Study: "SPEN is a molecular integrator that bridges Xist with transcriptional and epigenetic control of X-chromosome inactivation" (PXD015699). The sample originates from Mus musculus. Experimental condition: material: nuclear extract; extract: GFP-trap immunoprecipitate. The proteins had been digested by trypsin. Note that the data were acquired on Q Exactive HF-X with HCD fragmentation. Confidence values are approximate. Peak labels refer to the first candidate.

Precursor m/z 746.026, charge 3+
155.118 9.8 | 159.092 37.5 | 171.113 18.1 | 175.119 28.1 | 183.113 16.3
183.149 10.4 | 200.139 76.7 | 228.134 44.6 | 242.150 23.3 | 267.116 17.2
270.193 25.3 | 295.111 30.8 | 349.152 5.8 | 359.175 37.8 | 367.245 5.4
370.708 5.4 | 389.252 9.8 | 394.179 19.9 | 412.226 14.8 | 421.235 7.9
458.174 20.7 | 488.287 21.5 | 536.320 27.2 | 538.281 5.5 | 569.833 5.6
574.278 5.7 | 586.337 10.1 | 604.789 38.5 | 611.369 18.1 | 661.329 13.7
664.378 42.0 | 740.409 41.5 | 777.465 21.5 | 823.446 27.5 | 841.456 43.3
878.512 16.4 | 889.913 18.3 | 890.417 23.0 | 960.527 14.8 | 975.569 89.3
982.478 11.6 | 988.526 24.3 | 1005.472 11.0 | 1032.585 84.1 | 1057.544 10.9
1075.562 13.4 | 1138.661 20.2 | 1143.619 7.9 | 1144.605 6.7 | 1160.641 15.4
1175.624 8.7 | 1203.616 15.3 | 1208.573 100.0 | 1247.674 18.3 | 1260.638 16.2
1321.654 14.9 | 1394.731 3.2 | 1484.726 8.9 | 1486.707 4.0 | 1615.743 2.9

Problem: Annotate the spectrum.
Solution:
ion	m/z
y1	175.119
y9	982.478
y11	1208.573
y11++	604.789
y12	1321.654
y12++	661.329
y13	1484.726
y15++	889.913
b2	228.134
b3	359.175
a2	200.139
int. SFGG	349.152
int. MVY	394.179
int. YMY	458.174
y15++ 13C	890.417

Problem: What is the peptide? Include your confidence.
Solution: NLMVYMYLPEAKESFGGMR
Confidence: high, 99%
Alternative assignments: none found
Probable second peptide in the scan: RLPPFETFSQGPTLQFTLR, charge 3, m/z 745.74; its peaks: b2 270.193, b3 367.245, y3 389.252, y4 536.320, b5 611.369, y5 664.378, b6 740.409, y6 777.465, b7 841.456, y7 878.512, y8 975.569, b8 988.526, y9 1032.585, b9 1075.562, y10 1160.641, b10 1203.616, y11 1247.674, b11 1260.638